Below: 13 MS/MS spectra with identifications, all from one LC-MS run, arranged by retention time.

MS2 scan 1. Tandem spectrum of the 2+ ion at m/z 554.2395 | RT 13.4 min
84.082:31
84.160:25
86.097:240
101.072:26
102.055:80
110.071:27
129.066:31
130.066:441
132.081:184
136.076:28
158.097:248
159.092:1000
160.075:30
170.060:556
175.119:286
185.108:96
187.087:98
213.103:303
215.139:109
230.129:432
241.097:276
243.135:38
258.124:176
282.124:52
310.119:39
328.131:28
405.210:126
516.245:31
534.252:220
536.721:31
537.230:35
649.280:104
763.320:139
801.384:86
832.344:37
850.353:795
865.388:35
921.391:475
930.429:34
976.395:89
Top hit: WASNDETER 0.99
Modifications: none
Molecular formula: C45H66N14O19
Annotated peaks: 102.055 imm E; 159.092 imm W; 175.119 y1; 230.129 a2; 258.124 b2; 405.210 y3; 516.245 y4-18; 534.252 y4; 649.280 y5; 763.320 y6; 832.344 y7-18; 850.353 y7; 921.391 y8

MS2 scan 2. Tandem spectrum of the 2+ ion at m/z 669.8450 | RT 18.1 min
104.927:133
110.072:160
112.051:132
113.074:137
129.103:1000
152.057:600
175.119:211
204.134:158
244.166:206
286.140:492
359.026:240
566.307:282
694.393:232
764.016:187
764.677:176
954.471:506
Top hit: GDLVEMKPAGHGK 0.90
Modifications: none
Molecular formula: C57H95N17O18S
Annotated peaks: 110.072 imm H; 129.103 y1-18; 204.134 y2; 286.140 b3; 566.307 y6; 694.393 y7; 954.471 y9

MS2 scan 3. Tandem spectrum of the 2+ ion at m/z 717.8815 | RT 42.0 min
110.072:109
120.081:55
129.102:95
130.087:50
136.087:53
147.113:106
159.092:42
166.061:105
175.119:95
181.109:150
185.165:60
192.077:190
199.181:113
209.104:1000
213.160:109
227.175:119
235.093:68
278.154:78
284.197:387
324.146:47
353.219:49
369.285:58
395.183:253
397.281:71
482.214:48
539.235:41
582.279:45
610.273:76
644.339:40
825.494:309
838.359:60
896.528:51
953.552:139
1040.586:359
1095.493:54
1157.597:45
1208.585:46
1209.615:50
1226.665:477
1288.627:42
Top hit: AHWSGAPLAAQAVR 0.90
Modifications: none
Molecular formula: C64H99N21O17
Annotated peaks: 110.072 imm H; 159.092 imm W; 175.119 y1; 181.109 a2; 209.104 b2; 324.146 int HW; 353.219 int APLA; 395.183 b3; 482.214 b4; 539.235 b5; 582.279 a6; 610.273 b6; 825.494 y8; 896.528 y9; 953.552 y10; 1040.586 y11; 1226.665 y12

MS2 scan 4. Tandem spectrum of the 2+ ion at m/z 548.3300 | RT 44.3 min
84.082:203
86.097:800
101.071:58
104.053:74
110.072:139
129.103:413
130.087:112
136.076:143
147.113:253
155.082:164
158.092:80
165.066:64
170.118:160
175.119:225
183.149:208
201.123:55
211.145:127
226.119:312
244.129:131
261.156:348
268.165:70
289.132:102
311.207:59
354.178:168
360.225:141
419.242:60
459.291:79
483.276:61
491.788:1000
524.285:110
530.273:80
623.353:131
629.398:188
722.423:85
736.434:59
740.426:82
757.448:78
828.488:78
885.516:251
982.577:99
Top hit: LPGAQGLVVNK 0.99
Modifications: none
Molecular formula: C49H86N14O14
Annotated peaks: 84.082 imm K-17; 86.097 imm L/I; 101.071 imm Q; 129.103 y1-18; 130.087 y1-17; 147.113 y1; 155.082 int PG; 183.149 a2; 211.145 b2; 226.119 int PGA; 244.129 y2-17; 261.156 y2; 268.165 b3; 354.178 int PGAQ; 360.225 y3; 459.291 y4; 483.276 y10-17^2+; 491.788 y10^2+; 524.285 b6; 629.398 y6; 736.434 b8; 740.426 y7-17; 757.448 y7; 828.488 y8; 885.516 y9; 982.577 y10

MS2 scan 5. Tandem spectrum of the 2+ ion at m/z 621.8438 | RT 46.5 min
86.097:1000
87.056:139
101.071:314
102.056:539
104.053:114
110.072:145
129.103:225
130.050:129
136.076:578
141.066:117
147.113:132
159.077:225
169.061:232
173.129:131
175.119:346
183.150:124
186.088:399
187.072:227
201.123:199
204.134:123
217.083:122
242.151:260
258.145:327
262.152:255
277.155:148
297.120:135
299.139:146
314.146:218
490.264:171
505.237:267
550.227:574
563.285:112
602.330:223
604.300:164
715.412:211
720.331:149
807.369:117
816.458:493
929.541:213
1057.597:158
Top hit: GQQLTLQEVAR 0.99
Modifications: none
Molecular formula: C52H91N17O18
Annotated peaks: 86.097 imm L/I; 101.071 imm Q; 102.056 imm E; 169.061 b2-17; 175.119 y1; 186.088 b2; 297.120 b3-17; 314.146 b3; 602.330 y5; 715.412 y6; 816.458 y7; 929.541 y8; 1057.597 y9

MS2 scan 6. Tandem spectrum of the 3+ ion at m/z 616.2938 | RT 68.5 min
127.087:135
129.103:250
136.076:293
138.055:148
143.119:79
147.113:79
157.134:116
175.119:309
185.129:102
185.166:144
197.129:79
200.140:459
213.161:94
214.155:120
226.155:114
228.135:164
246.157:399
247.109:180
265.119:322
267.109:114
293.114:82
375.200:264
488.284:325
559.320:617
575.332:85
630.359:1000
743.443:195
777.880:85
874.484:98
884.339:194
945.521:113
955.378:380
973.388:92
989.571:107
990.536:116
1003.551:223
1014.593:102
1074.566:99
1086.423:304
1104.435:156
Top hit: EYVDEHEAMIAAIEAR 0.99
Modifications: none
Molecular formula: C79H123N21O28S
Annotated peaks: 136.076 imm Y; 157.134 int IA-28; 175.119 y1; 185.129 int IA; 246.157 y2; 265.119 a2; 267.109 int EH; 293.114 b2; 375.200 y3; 488.284 y4; 559.320 y5; 630.359 y6; 743.443 y7; 777.880 y14^2+; 874.484 y8; 884.339 b7-18; 945.521 y9; 955.378 b8-18; 973.388 b8; 1074.566 y10; 1086.423 b9-18; 1104.435 b9

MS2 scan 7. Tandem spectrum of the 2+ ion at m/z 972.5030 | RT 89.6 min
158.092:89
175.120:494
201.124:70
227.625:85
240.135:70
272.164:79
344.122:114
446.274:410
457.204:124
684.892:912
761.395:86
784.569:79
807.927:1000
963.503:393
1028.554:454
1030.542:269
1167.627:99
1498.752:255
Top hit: LTDMDAIRPVAWEALSR 0.90
Modifications: none
Molecular formula: C85H138N24O26S
Annotated peaks: 158.092 y1-17; 175.120 y1; 201.124 int LS; 446.274 y4; 684.892 y12^2+; 761.395 y6; 807.927 y14^2+; 963.503 prec-18^2+; 1028.554 y9; 1167.627 y10-17; 1498.752 b13

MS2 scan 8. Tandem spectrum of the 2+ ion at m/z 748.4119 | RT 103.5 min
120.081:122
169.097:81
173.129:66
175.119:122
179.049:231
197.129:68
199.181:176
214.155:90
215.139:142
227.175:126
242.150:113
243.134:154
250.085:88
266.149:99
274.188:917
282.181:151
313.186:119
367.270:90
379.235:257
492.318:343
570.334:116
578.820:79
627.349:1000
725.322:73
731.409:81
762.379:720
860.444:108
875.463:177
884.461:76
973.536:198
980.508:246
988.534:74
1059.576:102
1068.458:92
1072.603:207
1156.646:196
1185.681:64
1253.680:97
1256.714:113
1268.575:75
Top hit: IEPPALIPFEDVR 0.99
Modifications: none
Molecular formula: C70H110N16O20
Annotated peaks: 120.081 imm F; 169.097 int PA; 175.119 y1; 199.181 int LI-28; 215.139 a2; 227.175 int LI; 243.134 b2; 266.149 int PPA; 274.188 y2; 282.181 int PAL; 379.235 int PPAL; 492.318 int PPALI; 578.820 y10^2+; 627.349 y11^2+; 762.379 y6; 875.463 y7; 1059.576 y9; 1156.646 y10; 1253.680 y11

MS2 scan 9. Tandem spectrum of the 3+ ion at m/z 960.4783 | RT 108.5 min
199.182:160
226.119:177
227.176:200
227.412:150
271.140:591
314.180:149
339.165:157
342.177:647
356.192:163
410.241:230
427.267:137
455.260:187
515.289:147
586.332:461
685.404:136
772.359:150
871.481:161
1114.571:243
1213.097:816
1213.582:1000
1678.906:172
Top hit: GVNALPFEERYDNFIGGEWVAPVSGR 0.90
Modifications: none
Molecular formula: C131H191N35O39
Annotated peaks: 271.140 b3; 314.180 a4; 342.177 b4; 427.267 a5; 455.260 b5; 515.289 y5; 586.332 y6; 685.404 y7; 871.481 y8; 1114.571 y11; 1213.097 y21^2+

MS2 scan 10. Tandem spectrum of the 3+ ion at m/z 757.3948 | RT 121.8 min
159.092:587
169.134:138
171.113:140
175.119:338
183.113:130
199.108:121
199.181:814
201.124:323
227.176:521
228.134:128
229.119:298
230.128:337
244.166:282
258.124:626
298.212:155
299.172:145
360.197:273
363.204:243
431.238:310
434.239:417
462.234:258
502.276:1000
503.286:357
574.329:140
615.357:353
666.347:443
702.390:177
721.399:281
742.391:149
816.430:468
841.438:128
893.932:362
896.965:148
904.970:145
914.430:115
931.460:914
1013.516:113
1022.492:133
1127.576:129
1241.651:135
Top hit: GLGYAPPTALADLVDNSIAANAR 0.98
Modifications: none
Molecular formula: C99H160N28O33
Annotated peaks: 171.113 b2; 175.119 y1; 228.134 b3; 360.197 y3; 431.238 y4; 434.239 a5; 462.234 b5; 502.276 y5; 615.357 y6; 702.390 y7; 816.430 y8; 904.970 y18^2+; 914.430 y9-17; 931.460 y9; 1013.516 y10-17; 1127.576 b12

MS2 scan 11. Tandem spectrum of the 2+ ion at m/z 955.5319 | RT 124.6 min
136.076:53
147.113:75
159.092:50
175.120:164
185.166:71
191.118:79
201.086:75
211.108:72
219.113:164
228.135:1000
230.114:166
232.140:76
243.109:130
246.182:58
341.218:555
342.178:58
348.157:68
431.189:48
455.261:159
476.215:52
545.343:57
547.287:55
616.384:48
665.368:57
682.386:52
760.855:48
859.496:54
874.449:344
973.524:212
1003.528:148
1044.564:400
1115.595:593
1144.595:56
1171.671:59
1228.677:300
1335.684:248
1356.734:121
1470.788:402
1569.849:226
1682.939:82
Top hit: VQIVNQIAAVTQNWLGR 0.99
Modifications: none
Molecular formula: C85H140N26O24
Annotated peaks: 159.092 imm W; 175.120 y1; 211.108 b2-17; 228.135 b2; 230.114 int TQ; 232.140 y2; 243.109 int NQ; 341.218 b3; 342.178 int VNQ; 455.261 int QIVN; 665.368 b6-17; 682.386 b6; 874.449 y7; 973.524 y8; 1044.564 y9; 1115.595 y10; 1228.677 y11; 1356.734 y12; 1470.788 y13; 1569.849 y14; 1682.939 y15

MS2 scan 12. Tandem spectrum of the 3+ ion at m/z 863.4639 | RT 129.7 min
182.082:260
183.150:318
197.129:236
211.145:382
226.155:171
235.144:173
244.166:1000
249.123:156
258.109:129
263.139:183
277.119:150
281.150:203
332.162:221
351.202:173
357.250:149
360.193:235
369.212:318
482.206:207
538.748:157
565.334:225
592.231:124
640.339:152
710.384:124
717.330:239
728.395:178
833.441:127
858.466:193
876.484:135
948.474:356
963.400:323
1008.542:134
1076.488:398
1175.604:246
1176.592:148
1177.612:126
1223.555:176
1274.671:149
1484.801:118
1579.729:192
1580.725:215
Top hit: FTTLTGIAAPMPLVNIDTDM[+15.9949]IIPK 0.85 or something unlisted 0.15
Modifications: oxidation on M20
Molecular formula: C117H194N26O35S2
Annotated peaks: 226.155 y2-18; 244.166 y2; 249.123 b2; 332.162 b3-18; 357.250 y3; 833.441 y7; 858.466 b9-18; 876.484 b9; 948.474 y8; 1175.604 y10; 1274.671 y11; 1484.801 y13
Probably co-isolated: M[+15.9949]RNEAVMDLFEQVPIGTPVYVY (3+), giving 182.082 y1; 281.150 y2; 640.339 y5; 963.400 b8; 1008.542 y9; 1076.488 b9; 1223.555 b10; 1579.729 b13

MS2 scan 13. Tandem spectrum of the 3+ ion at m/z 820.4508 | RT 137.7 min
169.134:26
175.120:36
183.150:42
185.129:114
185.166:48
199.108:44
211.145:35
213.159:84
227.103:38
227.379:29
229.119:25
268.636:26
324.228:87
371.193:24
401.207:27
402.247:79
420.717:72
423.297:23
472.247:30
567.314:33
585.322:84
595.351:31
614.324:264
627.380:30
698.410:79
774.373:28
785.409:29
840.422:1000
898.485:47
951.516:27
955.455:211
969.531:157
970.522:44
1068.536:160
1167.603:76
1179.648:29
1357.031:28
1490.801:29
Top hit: ALADTLLAEAPILVIDPEPDNLR 0.99
Modifications: none
Molecular formula: C110H183N27O36
Annotated peaks: 175.120 y1; 183.150 int PI-28; 185.129 b2; 185.166 int LV-28; 199.108 int PE-28; 211.145 int PI; 213.159 int LV; 227.103 int PE; 229.119 int ID; 324.228 int PIL; 371.193 b4; 401.207 int LADT; 402.247 y3; 420.717 y7^2+; 423.297 int PILV; 472.247 b5; 567.314 b6-18; 585.322 b6; 614.324 y5; 698.410 b7; 840.422 y7; 898.485 b9; 951.516 b10-18; 955.455 y8; 969.531 b10; 1068.536 y9; 1167.603 y10; 1179.648 b12; 1490.801 y13

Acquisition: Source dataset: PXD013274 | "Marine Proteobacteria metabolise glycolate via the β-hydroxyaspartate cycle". Organism: Paracoccus denitrificans PD1222. Sample conditions: strain: PD1222; material: cells; time: mid-exponential phase; extract: SDS lysate, tryptic peptides (SP3). Protease used: trypsin. The mass spectrometer used for acquisition was Q Exactive.